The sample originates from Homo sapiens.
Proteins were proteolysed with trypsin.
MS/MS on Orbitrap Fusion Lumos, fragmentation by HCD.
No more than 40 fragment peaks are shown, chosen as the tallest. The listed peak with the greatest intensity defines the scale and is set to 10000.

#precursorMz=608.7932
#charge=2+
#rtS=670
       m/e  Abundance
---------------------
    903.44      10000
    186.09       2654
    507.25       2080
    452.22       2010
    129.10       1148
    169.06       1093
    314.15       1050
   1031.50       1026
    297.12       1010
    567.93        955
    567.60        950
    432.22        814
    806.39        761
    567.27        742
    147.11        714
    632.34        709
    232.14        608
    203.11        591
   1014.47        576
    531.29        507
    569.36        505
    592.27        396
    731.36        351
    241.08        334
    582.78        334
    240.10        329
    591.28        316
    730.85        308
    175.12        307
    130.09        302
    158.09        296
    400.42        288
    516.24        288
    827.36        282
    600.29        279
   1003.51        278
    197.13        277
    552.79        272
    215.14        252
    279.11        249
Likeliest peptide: GQQPC[Propionamide]TVAEGR
Match confidence: highly likely, 90%
Modified residues: propionamide on C5; Precursor mass error: +4.3 ppm; Intensity explained: 71%; Backbone bonds with an ion: 8 of 10; Species: Homo sapiens; Precursor neutral mass: 1215.572 Da; Order not fixed by the main ion series: G1-Q2, A8-E9
Interpreted peaks:
175.12  y1 +R
232.14  y2 +G
432.22  y4 +AE
531.29  y5 +V
632.34  y6 +T
806.39  y7 +C[Propionamide]
903.44  y8 +P
452.22  y8 2+
1031.50  y9 +Q
516.24  y9 2+
186.09  b2 +GQ
314.15  b3 +Q
1014.47  y9-NH3
507.25  y9-H2O 2+
169.06  b2-NH3
297.12  b3-NH3
158.09  a2